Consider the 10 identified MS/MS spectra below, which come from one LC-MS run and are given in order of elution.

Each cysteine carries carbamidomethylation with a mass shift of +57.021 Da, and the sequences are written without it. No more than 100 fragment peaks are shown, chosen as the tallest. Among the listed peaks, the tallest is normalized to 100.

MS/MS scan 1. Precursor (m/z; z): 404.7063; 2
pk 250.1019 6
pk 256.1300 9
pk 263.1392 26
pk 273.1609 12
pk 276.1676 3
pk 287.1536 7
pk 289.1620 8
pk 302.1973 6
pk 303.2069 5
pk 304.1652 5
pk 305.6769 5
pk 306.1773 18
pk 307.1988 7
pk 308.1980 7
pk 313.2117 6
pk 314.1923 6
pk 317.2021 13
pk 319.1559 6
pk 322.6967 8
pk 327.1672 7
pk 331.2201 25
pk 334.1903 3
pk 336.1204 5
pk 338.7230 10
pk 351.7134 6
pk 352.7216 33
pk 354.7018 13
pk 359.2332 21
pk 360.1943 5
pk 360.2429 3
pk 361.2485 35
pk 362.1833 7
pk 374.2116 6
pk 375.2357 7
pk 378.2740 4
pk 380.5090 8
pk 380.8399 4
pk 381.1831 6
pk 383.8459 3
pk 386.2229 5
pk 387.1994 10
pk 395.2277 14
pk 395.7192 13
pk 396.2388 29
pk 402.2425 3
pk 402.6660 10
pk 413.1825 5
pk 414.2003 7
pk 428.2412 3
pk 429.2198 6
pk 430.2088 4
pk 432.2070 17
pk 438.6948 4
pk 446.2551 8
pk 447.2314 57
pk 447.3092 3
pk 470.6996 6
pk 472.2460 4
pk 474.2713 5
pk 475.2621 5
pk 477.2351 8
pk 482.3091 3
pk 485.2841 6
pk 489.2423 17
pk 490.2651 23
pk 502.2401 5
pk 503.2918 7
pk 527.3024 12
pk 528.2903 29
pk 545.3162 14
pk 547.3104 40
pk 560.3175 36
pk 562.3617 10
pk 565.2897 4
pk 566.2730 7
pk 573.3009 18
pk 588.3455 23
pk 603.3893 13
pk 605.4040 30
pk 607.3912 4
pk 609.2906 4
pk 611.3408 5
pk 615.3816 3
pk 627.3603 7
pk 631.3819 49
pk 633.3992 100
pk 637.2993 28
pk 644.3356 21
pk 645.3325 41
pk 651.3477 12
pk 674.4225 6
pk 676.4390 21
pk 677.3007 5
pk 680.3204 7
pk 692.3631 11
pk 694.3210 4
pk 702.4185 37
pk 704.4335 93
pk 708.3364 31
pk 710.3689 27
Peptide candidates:
- (-17.03)-QHISANR (prob. 90%)
PTMs: cyclisation to pyroglutamate on the N-terminus; Theoretical neutral mass: 807.3987 Da; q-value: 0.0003; Order not shown by the fragments: Q1-H2, N6-R7
Interpreted peaks: 447.2314 -> y4, 560.3175 -> y5, 289.1620 -> y2, 362.1833 -> b3, 429.2198 -> y4-H2O, 360.1943 -> y3, 502.2401 -> b5-H2O, 430.2088 -> y4-NH3, 334.1903 -> a3

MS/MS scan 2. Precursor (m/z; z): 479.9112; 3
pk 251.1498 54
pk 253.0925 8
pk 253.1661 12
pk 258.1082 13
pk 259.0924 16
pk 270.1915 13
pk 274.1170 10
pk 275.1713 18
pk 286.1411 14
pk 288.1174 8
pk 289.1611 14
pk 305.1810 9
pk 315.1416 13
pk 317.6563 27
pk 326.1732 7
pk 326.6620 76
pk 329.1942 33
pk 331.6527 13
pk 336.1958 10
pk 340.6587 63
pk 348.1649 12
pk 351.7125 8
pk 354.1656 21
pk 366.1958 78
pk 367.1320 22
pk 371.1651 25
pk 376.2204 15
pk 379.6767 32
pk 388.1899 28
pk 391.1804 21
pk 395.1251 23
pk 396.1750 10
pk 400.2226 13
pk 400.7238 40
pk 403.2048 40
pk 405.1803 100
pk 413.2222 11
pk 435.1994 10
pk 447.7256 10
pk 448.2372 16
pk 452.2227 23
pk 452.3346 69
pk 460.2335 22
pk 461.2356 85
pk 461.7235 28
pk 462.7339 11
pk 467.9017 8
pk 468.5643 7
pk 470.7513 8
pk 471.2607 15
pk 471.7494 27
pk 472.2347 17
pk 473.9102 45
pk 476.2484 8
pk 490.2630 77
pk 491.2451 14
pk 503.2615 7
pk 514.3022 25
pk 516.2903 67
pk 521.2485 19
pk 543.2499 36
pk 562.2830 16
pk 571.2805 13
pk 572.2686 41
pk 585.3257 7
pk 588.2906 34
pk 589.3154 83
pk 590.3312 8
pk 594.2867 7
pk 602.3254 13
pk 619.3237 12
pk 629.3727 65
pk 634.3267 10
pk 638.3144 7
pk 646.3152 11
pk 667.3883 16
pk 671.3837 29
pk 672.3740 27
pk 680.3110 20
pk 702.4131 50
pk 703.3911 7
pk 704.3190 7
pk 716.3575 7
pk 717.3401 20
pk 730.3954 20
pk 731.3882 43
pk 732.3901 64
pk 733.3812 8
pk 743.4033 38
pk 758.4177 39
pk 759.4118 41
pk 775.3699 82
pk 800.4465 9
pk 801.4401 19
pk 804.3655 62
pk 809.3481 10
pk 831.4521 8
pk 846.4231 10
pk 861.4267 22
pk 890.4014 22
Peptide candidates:
- ERQEHELINNR (prob. 99%)
PTMs: none; Theoretical neutral mass: 1436.7120 Da; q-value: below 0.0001; Order not shown by the fragments: E1-E4, N10-R11
Interpreted peaks: 405.1803 -> b6 2+, 516.2903 -> y4, 629.3727 -> y5, 340.6587 -> b5 2+, 473.9102 -> parent-H2O 3+, 403.2048 -> y3, 758.4177 -> y6, 543.2499 -> b4, 461.7235 -> b7 2+, 680.3110 -> b5, 448.2372 -> y7 2+, 289.1611 -> y2, 331.6527 -> b5-H2O 2+, 396.1750 -> b6-H2O 2+, 809.3481 -> b6

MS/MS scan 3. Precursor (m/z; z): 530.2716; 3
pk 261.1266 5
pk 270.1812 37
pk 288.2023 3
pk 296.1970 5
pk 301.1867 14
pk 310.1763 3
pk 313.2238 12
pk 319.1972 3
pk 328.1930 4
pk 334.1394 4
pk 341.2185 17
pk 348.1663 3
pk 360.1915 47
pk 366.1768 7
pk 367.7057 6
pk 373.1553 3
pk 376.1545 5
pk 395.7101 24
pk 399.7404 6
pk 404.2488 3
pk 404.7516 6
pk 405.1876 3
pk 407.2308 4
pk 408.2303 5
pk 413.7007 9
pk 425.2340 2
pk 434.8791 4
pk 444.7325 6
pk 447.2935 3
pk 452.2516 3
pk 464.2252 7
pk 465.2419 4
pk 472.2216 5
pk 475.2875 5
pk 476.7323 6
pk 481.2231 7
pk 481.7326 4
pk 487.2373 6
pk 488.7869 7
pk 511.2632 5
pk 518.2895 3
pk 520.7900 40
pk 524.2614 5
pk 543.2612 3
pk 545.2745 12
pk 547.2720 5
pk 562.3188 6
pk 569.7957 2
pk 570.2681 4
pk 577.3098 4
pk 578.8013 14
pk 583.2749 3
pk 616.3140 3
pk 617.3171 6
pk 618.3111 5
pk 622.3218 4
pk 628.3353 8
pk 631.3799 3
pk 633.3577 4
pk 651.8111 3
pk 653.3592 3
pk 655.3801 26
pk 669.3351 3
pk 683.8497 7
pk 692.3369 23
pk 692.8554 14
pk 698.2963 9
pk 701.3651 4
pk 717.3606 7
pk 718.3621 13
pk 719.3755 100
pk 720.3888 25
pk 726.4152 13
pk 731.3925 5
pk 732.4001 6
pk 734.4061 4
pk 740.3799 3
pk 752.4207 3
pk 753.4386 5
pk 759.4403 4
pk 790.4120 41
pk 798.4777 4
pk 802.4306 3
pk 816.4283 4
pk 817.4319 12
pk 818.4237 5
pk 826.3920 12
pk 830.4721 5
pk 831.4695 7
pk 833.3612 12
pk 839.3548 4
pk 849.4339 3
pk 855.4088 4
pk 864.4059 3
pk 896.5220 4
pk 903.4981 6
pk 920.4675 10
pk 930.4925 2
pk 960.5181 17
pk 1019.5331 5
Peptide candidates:
- GFEVHVADTADKATK (prob. 90%)
PTMs: none; Theoretical neutral mass: 1587.7893 Da; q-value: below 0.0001; Order not shown by the fragments: A13-K15
Interpreted peaks: 692.8554 -> y13 2+, 301.1867 -> y3-H2O, 578.8013 -> y11 2+, 920.4675 -> y9, 628.3353 -> y12 2+, 683.8497 -> y13-H2O 2+, 367.7057 -> y7 2+, 562.3188 -> y5, 524.2614 -> parent-H2O 3+, 1019.5331 -> y10, 511.2632 -> y14 3+, 633.3577 -> y6, 570.2681 -> b5, 734.4061 -> y7, 334.1394 -> b3, 855.4088 -> b8, 319.1972 -> y3, 849.4339 -> y8, 669.3351 -> b6, 447.2935 -> y4, 740.3799 -> b7, 569.7957 -> y11-H2O 2+
Looks chimeric with: VGIAPM(+15.99)GAVTK, charge 2, m/z 530.30; its peaks: 270.1812 -> b3, 341.2185 -> b4, 475.2875 -> y5, 622.3218 -> y6, 719.3755 -> y7, 790.4120 -> y8, 903.4981 -> y9, 960.5181 -> y10

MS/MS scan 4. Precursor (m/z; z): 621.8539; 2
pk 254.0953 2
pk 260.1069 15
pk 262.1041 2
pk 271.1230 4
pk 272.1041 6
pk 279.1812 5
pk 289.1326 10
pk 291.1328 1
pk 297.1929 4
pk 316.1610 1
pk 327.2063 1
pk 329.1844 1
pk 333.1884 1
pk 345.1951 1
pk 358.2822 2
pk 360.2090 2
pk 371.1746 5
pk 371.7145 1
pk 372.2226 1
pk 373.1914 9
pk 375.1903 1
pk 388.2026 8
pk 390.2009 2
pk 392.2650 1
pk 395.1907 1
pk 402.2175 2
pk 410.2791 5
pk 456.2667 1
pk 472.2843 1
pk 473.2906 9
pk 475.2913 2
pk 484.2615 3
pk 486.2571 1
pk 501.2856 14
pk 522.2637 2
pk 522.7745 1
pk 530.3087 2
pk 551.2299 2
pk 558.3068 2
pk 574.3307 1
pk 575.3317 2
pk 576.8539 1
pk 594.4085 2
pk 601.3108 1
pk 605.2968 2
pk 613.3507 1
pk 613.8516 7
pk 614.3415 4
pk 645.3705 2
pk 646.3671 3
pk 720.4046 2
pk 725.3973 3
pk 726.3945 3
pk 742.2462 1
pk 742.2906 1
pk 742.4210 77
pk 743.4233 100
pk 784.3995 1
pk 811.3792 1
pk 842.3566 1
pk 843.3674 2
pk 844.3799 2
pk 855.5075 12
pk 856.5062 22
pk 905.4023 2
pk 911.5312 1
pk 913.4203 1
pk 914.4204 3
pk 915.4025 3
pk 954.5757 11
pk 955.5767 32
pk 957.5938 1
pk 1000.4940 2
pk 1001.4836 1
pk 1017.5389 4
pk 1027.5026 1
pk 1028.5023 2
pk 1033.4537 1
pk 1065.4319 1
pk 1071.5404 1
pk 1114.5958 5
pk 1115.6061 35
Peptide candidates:
- KCVIPAAGLGTR (prob. 99%)
PTMs: only the fixed ones; Theoretical neutral mass: 1241.6914 Da; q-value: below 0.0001; Order not shown by the fragments: A7-L9, G10-R12
Interpreted peaks: 742.4210 -> y8, 501.2856 -> b4, 855.5075 -> y9, 954.5757 -> y10, 289.1326 -> b2, 373.1914 -> internal-CVI, 473.2906 -> a4, 388.2026 -> b3, 272.1041 -> b2-NH3, 371.1746 -> b3-NH3, 1114.5958 -> y11, 271.1230 -> b2-H2O, 725.3973 -> y8-NH3, 484.2615 -> b4-NH3, 645.3705 -> y7, 360.2090 -> a3, 371.7145 -> y8 2+, 333.1884 -> y3, 574.3307 -> y6, 329.1844 -> internal-GLGT, 316.1610 -> y3-NH3

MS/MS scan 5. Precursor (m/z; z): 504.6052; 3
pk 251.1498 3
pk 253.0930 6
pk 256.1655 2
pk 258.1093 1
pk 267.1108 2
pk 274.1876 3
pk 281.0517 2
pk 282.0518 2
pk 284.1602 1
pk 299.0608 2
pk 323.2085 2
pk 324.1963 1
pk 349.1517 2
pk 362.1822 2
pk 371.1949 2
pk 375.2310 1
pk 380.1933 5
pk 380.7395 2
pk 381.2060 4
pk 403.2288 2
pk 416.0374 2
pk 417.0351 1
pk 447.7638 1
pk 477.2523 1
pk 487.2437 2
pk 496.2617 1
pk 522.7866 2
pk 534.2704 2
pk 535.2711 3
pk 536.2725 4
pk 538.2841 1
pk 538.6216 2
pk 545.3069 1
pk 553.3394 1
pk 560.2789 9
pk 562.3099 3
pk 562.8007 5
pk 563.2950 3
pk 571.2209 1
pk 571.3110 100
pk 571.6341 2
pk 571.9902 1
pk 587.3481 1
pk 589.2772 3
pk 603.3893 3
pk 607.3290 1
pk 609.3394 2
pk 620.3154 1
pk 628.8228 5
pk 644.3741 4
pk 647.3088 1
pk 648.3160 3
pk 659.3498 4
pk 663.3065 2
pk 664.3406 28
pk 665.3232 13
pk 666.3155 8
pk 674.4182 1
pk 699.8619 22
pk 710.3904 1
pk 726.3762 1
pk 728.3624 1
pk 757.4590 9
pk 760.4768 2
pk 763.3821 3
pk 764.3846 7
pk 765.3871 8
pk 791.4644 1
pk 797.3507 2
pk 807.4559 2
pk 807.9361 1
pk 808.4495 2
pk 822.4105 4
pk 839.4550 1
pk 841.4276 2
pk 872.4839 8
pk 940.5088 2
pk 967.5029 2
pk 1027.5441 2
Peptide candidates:
- LAADPSVIRPMGER (prob. 90%)
PTMs: none; Theoretical neutral mass: 1510.7926 Da; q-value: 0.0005; Order not shown by the fragments: S6-R9, P10-R14
Interpreted peaks: 571.3110 -> y10 2+, 664.3406 -> y12 2+, 699.8619 -> y13 2+, 628.8228 -> y11 2+, 562.8007 -> y10-NH3 2+, 589.2772 -> y5, 562.3099 -> y10-H2O 2+, 522.7866 -> y9 2+, 256.1655 -> b3, 841.4276 -> y7-NH3, 371.1949 -> b4, 940.5088 -> y8-NH3, 1027.5441 -> y9-NH3, 258.1093 -> internal-AAD, 284.1602 -> internal-PSV, 620.3154 -> y11-NH3 2+
Looks chimeric with: HDLVEQLR, charge 2, m/z 505.27; its peaks: 253.0930 -> b2, 545.3069 -> y4, 644.3741 -> y5, 757.4590 -> y6, 872.4839 -> y7

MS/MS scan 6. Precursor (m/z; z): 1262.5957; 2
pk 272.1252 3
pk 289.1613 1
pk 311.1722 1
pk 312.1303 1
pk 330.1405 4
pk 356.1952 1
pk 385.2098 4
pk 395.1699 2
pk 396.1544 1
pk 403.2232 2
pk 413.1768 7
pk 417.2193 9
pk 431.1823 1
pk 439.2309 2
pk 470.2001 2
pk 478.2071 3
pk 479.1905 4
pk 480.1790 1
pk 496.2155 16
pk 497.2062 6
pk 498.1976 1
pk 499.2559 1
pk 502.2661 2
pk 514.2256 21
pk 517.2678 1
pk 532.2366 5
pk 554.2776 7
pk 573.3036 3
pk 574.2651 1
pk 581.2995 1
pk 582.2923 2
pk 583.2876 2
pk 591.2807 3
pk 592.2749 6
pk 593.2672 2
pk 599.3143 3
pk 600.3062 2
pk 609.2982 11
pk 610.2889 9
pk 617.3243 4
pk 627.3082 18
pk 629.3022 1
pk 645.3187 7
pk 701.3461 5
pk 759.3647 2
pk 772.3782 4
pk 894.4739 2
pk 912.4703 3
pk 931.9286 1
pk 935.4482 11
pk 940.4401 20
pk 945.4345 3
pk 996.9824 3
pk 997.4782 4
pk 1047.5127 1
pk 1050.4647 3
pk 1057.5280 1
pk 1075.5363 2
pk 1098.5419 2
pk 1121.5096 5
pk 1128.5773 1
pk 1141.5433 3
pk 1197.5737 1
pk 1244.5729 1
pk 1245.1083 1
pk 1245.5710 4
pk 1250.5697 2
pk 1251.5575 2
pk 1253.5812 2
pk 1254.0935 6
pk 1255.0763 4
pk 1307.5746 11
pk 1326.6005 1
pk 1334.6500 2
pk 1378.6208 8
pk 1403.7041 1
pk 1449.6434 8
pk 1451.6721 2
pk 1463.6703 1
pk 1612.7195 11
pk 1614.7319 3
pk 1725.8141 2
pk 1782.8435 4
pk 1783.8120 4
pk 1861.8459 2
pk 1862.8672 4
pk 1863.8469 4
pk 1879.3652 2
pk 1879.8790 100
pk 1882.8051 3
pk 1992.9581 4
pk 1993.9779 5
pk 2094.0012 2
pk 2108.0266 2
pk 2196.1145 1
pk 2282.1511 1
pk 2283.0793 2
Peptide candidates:
- NQSTTIPGLYAAGEADYAFHGANR (prob. 99%)
PTMs: none; Theoretical neutral mass: 2523.1779 Da; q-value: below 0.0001; Order not shown by the fragments: N1-Q2, P7-G8, G21-A22, N23-R24
Interpreted peaks: 1879.8790 -> y18, 514.2256 -> b5-H2O, 940.4401 -> y18 2+, 627.3082 -> b6-H2O, 1612.7195 -> y15, 935.4482 -> y8, 1307.5746 -> y12, 417.2193 -> y4, 1378.6208 -> y13, 1449.6434 -> y14, 645.3187 -> b6, 413.1768 -> b4-H2O, 554.2776 -> y5, 1254.0935 -> parent-NH3 2+, 497.2062 -> internal-DYAF, 532.2366 -> b5, 1993.9779 -> y19 isotope, 1121.5096 -> y10, 701.3461 -> y6, 330.1405 -> b3, 1862.8672 -> y18-NH3, 617.3243 -> a6, 997.4782 -> y19 2+ isotope, 1992.9581 -> y19, 772.3782 -> y7, 1050.4647 -> y9, 573.3036 -> internal-PGLYAA, 996.9824 -> y19 2+, 912.4703 -> b9, 1141.5433 -> y22 2+, 2094.0012 -> y20, 1075.5363 -> b10, 1725.8141 -> y16, 1253.5812 -> parent-H2O 2+, 894.4739 -> b9-H2O, 1250.5697 -> y11, 1861.8459 -> y18-H2O, 502.2661 -> internal-PGLYA, 1047.5127 -> y20 2+, 931.9286 -> y18-NH3 2+, 312.1303 -> b3-H2O, 289.1613 -> y2, 1057.5280 -> b10-H2O, 431.1823 -> b4, 1128.5773 -> b11-H2O

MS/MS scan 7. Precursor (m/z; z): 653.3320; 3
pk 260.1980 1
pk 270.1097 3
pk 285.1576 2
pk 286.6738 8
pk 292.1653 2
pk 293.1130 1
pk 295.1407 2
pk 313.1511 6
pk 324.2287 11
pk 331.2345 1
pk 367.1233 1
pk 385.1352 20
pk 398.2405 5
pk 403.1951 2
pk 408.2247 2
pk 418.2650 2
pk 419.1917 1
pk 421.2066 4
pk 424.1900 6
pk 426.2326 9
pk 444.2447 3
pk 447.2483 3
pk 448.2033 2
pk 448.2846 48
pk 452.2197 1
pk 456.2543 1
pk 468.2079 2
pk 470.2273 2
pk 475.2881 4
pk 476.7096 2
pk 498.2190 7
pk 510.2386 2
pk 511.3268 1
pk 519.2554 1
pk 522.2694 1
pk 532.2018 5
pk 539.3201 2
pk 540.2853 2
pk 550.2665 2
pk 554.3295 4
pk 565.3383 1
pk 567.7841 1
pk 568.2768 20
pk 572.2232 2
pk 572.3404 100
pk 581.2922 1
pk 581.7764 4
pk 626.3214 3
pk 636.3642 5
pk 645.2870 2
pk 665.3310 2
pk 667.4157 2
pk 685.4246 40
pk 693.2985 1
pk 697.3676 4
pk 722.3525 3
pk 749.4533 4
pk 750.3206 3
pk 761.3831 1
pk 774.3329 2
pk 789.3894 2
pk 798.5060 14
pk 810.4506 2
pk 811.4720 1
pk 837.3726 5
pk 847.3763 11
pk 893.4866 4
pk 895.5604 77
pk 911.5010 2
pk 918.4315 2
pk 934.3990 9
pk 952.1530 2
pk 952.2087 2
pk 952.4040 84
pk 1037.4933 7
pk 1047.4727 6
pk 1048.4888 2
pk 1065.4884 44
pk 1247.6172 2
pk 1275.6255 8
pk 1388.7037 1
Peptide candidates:
- HVFELALTLSPGSAECAR (prob. 90%)
PTMs: only the fixed ones; Theoretical neutral mass: 1956.9727 Da; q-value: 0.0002; Order not shown by the fragments: H1-L5, S13-R18
Interpreted peaks: 847.3763 -> y8, 934.3990 -> y9, 1047.4727 -> y10, 424.1900 -> y8 2+, 697.3676 -> b6, 893.4866 -> b8-H2O, 750.3206 -> y7, 447.2483 -> b8-H2O 2+, 626.3214 -> b5, 810.4506 -> b7, 911.5010 -> b8, 456.2543 -> b8 2+, 693.2985 -> y6

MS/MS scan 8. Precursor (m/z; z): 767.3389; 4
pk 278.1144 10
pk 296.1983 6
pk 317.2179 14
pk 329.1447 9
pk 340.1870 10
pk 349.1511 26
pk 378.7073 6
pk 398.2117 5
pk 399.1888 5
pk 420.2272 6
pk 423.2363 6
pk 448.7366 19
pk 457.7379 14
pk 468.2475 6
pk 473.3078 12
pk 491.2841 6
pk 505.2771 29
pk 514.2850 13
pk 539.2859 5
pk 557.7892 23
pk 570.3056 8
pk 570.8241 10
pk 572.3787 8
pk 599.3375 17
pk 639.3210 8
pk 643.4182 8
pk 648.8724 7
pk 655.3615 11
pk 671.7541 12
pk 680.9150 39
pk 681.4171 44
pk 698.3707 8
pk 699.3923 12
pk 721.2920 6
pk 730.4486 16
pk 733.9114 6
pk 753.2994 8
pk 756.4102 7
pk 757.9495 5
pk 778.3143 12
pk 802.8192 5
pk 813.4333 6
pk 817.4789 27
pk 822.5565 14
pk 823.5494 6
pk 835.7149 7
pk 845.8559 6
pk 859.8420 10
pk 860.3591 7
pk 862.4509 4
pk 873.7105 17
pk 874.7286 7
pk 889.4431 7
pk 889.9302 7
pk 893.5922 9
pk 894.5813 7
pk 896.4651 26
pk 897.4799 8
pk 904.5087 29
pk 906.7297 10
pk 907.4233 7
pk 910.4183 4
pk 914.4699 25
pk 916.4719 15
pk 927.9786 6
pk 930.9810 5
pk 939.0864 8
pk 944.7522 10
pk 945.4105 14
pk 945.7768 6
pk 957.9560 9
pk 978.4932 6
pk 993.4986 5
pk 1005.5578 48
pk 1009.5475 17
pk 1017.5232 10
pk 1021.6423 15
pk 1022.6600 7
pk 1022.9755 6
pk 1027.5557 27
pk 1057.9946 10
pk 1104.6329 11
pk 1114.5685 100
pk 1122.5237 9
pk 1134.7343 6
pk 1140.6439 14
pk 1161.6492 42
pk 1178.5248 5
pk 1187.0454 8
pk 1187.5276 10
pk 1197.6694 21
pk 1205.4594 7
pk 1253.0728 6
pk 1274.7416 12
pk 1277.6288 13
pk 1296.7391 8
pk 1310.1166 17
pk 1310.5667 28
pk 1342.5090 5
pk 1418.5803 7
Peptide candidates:
- AYNVDMEEAEHSFEHYPTFAQFFTR (prob. 99%)
PTMs: none; Theoretical neutral mass: 3065.3290 Da; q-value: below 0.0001; Organism: Myxococcus xanthus; Order not shown by the fragments: A1-Y2, D5-M6, A9-E10, H11-H15, F19-A20, F23-R25
Interpreted peaks: 1114.5685 -> y9, 349.1511 -> b3, 557.7892 -> y9 2+, 873.7105 -> y21 3+, 916.4719 -> y7, 1277.6288 -> y10, 906.7297 -> y22 3+, 1017.5232 -> y8, 1057.9946 -> y17 2+, 944.7522 -> y23 3+, 957.9560 -> y15 2+, 1122.5237 -> y18 2+, 329.1447 -> internal-NVD, 1187.0454 -> y19 2+, 698.3707 -> y5, 753.2994 -> b13-H2O 2+, 570.3056 -> y4, 639.3210 -> y10 2+, 423.2363 -> y3, 1178.5248 -> y19-NH3 2+
Looks chimeric with: HGIYALTGTIIGVTSSSAVGVAVK, charge 3, m/z 767.76; its peaks: 317.2179 -> y3, 473.3078 -> y5, 572.3787 -> y6, 643.4182 -> y7, 655.3615 -> b6, 730.4486 -> y8, 756.4102 -> b7, 813.4333 -> b8, 817.4789 -> y9, 904.5087 -> y10, 914.4699 -> b9, 1005.5578 -> y11, 1027.5557 -> b10, 1104.6329 -> y12, 1140.6439 -> b11, 1161.6492 -> y13, 1197.6694 -> b12, 1274.7416 -> y14, 1296.7391 -> b13

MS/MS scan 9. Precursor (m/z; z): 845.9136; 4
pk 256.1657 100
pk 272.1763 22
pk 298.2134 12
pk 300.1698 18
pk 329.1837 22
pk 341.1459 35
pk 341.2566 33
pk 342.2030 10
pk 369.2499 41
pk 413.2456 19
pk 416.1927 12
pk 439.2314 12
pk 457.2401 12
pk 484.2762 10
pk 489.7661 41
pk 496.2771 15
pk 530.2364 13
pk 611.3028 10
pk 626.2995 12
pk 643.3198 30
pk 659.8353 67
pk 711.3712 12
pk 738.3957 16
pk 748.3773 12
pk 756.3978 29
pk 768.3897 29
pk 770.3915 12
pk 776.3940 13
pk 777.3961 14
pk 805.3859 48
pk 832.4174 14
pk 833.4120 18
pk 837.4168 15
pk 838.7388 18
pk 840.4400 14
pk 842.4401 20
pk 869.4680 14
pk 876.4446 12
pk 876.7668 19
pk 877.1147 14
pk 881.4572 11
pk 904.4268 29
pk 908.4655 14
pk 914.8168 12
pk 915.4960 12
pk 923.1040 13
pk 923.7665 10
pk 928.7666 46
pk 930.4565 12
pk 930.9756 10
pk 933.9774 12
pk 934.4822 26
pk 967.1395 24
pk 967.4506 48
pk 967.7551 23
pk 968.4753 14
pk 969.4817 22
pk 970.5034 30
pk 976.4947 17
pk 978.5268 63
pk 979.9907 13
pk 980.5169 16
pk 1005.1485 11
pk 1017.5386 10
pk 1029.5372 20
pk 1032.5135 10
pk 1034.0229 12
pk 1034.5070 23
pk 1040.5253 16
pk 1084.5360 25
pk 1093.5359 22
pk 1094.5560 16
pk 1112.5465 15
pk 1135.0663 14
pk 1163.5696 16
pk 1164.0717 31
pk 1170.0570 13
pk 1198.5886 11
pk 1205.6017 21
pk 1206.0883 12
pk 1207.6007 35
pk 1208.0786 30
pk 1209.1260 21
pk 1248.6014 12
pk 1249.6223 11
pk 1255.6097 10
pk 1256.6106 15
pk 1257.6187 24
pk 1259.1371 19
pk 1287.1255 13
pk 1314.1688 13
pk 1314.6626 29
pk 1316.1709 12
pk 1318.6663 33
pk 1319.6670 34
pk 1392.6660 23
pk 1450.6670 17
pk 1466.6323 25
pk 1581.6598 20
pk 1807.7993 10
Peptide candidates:
- LAALLDPDSFEEFDKELEPQDPLGFSDSKK (prob. 90%)
PTMs: none; Theoretical neutral mass: 3379.6347 Da; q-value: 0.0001; Organism: Myxococcus xanthus; Order not shown by the fragments: L1-A3, L5-D6, P7-E12, F13-E18, Q20-D21, P22-L23, F25-K30
Interpreted peaks: 256.1657 -> b3, 659.8353 -> y12 2+, 978.5268 -> y9, 928.7666 -> y24 3+, 489.7661 -> y9 2+, 369.2499 -> b4, 341.1459 -> internal-PQD, 1319.6670 -> y12 isotope, 1318.6663 -> y12, 341.2566 -> a4, 768.3897 -> y7, 1040.5253 -> y18 2+, 298.2134 -> internal-ALL, 711.3712 -> y6, 611.3028 -> y11 2+, 342.2030 -> internal-LLD

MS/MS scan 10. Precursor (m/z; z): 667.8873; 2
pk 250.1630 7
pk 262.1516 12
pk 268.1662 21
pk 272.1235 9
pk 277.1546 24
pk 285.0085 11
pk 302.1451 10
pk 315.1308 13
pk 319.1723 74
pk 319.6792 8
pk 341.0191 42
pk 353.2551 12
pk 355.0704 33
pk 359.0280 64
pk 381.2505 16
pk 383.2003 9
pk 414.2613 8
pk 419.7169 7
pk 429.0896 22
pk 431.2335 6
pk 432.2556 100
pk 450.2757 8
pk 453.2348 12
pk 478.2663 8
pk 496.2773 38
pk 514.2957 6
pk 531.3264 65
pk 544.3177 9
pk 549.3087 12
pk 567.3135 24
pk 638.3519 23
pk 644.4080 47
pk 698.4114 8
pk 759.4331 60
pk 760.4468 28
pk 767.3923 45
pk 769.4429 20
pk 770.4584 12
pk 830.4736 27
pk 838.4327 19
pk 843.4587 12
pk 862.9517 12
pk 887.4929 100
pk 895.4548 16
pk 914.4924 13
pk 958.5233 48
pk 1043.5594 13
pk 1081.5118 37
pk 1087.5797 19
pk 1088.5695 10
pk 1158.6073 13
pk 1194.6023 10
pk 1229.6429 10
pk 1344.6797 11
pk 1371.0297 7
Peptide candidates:
- (-17.03)-QLDLLAALAAQPK (prob. 90%)
PTMs: cyclisation to pyroglutamate on the N-terminus; Theoretical neutral mass: 1333.7606 Da; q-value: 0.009; Organism: Myxococcus xanthus; Order not shown by the fragments: Q1-L4, A7-L8, A9-K13
Interpreted peaks: 769.4429 -> y8, 453.2348 -> b4, 698.4114 -> y7, 514.2957 -> y5

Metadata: The sample analysed here came from Myxococcus xanthus. Experimental condition: material: cells; treatment: biotin 100 µM and cephalexin 35 µg/ml; time: 4 h; medium: 1% CTT liquid medium; extract: streptavidin enrichment of biotinylated proteins, on-bead tryptic digest. Digestion: trypsin. Fragmentation: HCD; instrument: Orbitrap Exploris 480.